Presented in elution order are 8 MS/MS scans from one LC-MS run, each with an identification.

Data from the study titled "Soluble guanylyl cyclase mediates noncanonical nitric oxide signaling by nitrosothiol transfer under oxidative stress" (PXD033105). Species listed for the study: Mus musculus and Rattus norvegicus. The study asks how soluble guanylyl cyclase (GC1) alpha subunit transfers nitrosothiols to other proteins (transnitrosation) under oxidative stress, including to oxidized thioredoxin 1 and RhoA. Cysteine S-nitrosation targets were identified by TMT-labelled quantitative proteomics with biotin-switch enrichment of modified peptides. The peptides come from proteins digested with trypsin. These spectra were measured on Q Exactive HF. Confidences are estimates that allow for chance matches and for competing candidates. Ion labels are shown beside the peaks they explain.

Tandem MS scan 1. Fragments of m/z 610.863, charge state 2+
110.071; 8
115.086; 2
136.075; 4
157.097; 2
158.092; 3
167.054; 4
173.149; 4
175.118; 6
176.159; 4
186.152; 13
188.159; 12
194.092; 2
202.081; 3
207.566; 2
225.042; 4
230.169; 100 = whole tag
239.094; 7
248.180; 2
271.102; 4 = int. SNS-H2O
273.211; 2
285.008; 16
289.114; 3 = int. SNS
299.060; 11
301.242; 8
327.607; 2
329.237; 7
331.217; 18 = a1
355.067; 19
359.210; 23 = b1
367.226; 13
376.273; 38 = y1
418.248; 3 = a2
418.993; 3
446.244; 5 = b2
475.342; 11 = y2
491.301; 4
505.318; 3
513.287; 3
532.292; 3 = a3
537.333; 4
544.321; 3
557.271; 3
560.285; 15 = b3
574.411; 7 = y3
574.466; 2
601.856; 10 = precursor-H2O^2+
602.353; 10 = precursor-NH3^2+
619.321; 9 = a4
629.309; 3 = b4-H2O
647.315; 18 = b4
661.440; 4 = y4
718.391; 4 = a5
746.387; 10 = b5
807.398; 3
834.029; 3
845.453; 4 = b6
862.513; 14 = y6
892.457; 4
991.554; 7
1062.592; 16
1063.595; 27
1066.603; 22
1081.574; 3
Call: (tmt)-ESNSVVK(tmt)
Reliability: 0.99
Alternatives: nothing close

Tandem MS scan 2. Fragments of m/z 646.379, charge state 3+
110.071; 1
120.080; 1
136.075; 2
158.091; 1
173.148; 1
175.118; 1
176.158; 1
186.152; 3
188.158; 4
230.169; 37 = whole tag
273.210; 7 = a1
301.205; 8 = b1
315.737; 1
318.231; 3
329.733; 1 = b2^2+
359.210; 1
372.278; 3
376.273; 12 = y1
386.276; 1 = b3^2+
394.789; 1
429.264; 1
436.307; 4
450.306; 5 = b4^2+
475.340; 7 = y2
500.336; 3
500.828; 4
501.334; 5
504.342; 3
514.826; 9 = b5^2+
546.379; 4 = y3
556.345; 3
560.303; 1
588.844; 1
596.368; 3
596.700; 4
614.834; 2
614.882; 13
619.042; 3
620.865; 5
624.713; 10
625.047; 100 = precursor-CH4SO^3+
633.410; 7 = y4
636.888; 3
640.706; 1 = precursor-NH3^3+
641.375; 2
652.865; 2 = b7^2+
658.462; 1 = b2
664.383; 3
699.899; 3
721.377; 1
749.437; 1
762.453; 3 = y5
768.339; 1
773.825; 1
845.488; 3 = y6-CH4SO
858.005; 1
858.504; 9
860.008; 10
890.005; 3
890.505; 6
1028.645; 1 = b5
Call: (tmt)-AK(tmt)LQEM(ox)ESAVK(tmt)
Reliability: 0.99
Alternatives: nothing close

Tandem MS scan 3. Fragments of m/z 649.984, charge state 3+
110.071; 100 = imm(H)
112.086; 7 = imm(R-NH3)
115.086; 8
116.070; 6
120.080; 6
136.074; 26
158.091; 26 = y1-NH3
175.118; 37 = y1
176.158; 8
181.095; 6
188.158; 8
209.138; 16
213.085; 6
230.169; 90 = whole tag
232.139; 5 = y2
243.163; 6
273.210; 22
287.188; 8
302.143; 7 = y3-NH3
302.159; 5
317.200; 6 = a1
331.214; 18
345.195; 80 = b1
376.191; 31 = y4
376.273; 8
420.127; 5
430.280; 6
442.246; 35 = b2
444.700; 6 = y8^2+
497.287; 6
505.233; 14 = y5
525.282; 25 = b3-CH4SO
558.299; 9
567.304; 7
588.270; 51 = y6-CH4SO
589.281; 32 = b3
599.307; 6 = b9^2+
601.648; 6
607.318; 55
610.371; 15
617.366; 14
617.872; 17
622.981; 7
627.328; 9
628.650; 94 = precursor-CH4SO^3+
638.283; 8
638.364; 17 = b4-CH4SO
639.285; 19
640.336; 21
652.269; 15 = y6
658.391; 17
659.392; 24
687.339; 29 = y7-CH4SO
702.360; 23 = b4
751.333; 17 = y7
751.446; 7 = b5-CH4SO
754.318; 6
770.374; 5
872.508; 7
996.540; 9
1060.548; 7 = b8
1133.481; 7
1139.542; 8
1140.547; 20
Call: (tmt)-DPM(ox)LLSGTHVM(ox)EGSGR
Reliability: 0.99
Alternatives: nothing close

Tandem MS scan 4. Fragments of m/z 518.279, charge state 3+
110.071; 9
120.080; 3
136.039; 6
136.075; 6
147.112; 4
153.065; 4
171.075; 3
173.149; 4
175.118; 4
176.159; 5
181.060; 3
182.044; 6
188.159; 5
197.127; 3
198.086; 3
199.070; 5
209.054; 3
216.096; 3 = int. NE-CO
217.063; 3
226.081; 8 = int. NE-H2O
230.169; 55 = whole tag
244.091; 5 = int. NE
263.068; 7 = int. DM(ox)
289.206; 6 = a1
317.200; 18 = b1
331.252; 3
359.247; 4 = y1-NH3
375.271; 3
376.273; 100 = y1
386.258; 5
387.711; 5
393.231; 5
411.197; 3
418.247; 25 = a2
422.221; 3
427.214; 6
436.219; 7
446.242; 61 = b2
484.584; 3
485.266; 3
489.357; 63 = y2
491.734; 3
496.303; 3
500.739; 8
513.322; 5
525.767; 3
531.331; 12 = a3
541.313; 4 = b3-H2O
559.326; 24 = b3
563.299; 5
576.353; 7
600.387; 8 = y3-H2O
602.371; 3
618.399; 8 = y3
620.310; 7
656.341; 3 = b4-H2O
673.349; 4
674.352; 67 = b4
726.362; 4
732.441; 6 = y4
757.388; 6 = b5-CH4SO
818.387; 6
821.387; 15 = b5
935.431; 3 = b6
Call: (tmt)-SEIDM(ox)NEIK(tmt)
Reliability: 0.99
Alternatives: nothing close

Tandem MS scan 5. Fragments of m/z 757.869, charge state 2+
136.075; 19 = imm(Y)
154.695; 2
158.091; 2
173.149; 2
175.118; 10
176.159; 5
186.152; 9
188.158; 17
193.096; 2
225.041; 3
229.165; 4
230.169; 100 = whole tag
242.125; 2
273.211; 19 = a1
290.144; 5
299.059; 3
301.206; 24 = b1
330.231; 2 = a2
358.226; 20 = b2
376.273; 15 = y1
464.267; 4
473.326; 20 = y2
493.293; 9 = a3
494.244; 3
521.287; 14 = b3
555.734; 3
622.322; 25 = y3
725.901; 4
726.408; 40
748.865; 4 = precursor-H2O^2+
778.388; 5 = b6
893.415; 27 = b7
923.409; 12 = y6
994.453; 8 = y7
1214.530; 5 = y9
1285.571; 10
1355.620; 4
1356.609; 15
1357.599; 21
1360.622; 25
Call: (tmt)-AGYAGEDC(mmts)PK(tmt)
Reliability: 0.99
Alternatives: nothing close

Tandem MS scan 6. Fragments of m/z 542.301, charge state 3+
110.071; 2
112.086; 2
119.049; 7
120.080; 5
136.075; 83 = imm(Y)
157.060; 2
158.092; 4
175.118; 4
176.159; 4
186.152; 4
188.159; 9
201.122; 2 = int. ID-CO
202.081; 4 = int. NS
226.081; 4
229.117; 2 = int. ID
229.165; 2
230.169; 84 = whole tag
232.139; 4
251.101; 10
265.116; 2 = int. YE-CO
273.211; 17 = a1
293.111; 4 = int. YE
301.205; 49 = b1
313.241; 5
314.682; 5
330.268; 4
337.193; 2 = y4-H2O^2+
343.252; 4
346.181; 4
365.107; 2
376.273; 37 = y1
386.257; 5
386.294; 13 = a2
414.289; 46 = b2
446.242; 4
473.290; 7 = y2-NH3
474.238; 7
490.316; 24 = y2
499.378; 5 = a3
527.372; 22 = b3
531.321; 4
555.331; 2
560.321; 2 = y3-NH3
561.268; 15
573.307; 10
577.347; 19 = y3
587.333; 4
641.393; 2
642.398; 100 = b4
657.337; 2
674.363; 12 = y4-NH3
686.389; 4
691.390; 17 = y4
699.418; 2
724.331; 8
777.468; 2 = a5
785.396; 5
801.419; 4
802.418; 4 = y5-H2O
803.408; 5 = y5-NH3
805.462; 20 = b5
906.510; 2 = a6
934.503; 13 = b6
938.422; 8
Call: (tmt)-ALIDYENSNK(tmt)
Reliability: 0.99
Alternatives: nothing close

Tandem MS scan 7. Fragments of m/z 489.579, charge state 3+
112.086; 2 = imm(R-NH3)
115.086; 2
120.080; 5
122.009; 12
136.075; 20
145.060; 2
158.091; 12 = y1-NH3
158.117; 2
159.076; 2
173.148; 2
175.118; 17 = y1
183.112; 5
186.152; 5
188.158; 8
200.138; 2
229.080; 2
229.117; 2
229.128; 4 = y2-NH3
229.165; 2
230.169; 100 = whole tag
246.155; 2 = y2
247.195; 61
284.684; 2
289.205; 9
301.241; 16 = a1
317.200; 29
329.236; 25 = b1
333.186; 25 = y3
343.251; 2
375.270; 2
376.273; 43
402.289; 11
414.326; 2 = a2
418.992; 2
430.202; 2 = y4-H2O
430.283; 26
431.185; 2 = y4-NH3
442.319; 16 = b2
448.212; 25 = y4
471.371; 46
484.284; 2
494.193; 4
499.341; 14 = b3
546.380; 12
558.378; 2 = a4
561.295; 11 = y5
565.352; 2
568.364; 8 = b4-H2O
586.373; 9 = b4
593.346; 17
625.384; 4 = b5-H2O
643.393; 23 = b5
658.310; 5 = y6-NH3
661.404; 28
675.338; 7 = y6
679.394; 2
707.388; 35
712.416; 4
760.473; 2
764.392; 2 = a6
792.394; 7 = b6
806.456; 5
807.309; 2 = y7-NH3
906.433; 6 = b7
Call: (tmt)-VIGSGC(mmts)NLDSAR
Reliability: 0.99
Alternatives: nothing close

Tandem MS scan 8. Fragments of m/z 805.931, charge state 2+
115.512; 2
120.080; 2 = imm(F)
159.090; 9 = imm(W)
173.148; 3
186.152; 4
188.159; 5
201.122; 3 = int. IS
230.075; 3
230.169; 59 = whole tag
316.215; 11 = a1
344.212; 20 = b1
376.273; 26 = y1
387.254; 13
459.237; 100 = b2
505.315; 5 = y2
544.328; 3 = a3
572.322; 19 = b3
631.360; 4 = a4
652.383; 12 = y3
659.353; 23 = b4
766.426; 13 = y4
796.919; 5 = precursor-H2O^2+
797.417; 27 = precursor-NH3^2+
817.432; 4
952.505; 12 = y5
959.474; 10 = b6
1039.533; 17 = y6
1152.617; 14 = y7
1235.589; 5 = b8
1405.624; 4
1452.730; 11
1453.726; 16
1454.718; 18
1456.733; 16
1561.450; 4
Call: (tmt)-NDISWNFEK(tmt)
Reliability: 0.99
Alternatives: nothing close